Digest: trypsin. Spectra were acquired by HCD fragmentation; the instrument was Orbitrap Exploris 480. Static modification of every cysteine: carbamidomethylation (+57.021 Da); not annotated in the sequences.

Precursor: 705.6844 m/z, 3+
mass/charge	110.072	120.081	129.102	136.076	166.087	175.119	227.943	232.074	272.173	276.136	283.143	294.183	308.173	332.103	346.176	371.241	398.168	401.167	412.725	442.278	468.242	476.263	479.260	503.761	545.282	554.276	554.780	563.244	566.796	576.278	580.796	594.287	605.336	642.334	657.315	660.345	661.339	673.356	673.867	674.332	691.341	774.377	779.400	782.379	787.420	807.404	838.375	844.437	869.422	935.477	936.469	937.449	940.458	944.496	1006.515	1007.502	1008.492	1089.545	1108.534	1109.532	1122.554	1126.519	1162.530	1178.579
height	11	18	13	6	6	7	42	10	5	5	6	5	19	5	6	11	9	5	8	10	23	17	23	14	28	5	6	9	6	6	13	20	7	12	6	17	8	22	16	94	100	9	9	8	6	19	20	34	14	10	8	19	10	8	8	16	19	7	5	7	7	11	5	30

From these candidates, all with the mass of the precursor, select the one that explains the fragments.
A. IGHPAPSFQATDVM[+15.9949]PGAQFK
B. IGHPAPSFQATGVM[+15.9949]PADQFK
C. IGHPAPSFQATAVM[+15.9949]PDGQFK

C; IGHPAPSFQATAVM[+15.9949]PDGQFK. b and y ions matched: 13 for A, 12 for B and 17 for C.

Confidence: high, 99%
Matched peaks: 691.341 y6; 545.282 b11-H2O++; 468.242 b9++; 479.260 y4; 594.287 y5; 838.375 y7; 308.173 b3; 937.449 y8; 1008.492 y9; 120.081 imm F; 476.263 b5; 660.345 b7; 503.761 b10++; 580.796 b12-H2O++; 129.102 y1-H2O; 642.334 b7-H2O; 110.072 imm H; 935.477 b9; 398.168 internal-PDGQ; 774.377 y7-CH4SO; 1006.515 b10; 1109.532 y10; 1089.545 b11-H2O; 576.278 y5-H2O; 346.176 y6++; 554.780 b11++ 13C; 554.276 b11++; 294.183 y2; 276.136 internal-FQ
Probably co-isolated: ACGNYGIPCELR/2 at m/z 705.32, with 175.119 y1; 232.074 b2; 674.332 y5; 787.420 y6; 844.437 y7; 1007.502 y8